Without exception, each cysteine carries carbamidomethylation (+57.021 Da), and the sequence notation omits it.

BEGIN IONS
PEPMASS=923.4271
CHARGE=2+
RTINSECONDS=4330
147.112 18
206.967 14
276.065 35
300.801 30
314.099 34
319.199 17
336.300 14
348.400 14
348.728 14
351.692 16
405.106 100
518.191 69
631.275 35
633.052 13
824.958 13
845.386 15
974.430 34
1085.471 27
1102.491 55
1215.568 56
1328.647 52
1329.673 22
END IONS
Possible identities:
* DCELLLQECTHQTAK, 99%
PTMs: only the fixed ones; Calculated mass: 1844.8397 Da; Bonds covered: 9 of 14; Species: Rattus norvegicus; Observed mass: 1844.840 Da; Stretches of unproven order: D1-C2, C9-Q12, T13-A14
Fragment annotation: 147.11 y1+, 276.07 b2+, 319.20 y3+, 405.11 b3+, 518.19 b4+, 631.28 b5+, 845.39 y7+, 974.43 y8+, 1085.47 y9-NH3+, 1102.49 y9+, 1215.57 y10+, 1328.65 y11+

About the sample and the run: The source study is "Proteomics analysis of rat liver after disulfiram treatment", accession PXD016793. Taxon: Rattus norvegicus. Sample conditions: strain: Sprague-Dawley; material: liver; treatment: disulfiram; dose: 100 mg/kg body weight; medium: standard diet; time: 12 weeks. Enzyme: trypsin. These are HCD spectra acquired on Q Exactive.